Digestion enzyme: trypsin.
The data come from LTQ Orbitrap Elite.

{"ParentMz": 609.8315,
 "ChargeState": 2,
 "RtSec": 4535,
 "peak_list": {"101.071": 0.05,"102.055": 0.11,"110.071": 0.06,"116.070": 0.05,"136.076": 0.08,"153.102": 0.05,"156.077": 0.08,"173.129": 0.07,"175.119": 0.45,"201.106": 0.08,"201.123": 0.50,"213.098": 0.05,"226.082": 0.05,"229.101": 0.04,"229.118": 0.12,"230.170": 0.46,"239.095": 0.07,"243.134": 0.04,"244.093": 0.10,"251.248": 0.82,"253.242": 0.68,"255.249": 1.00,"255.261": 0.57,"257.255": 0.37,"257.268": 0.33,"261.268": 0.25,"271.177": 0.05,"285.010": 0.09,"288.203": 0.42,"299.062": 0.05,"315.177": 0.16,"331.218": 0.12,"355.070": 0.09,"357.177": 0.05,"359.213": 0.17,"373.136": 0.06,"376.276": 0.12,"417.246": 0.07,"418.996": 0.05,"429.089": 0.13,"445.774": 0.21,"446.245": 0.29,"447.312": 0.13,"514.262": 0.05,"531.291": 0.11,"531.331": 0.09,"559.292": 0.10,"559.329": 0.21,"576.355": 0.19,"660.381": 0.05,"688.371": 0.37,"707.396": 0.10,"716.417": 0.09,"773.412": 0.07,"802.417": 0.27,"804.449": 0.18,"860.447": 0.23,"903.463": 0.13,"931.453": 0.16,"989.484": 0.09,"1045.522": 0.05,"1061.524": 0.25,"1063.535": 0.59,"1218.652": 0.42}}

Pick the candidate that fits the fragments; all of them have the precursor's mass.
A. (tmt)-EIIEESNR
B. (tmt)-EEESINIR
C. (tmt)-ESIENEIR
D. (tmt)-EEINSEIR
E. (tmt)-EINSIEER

(tmt)-ESIENEIR, labeled C.

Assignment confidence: 99%
Assigned peaks:
102.055	Imm-E
175.119	y1
230.170	tag ion
271.177	y2-NH3
288.203	y2
331.218	a1
357.177	internal IEN
359.213	b1
373.136	internal ENE
417.246	y3
446.245	b2
514.262	y4-NH3
531.291	y4
531.331	a3
559.329	b3
660.381	a4
688.371	b4
773.412	y6
802.417	b5
860.447	y7
903.463	a6
931.453	b6
1218.652	prec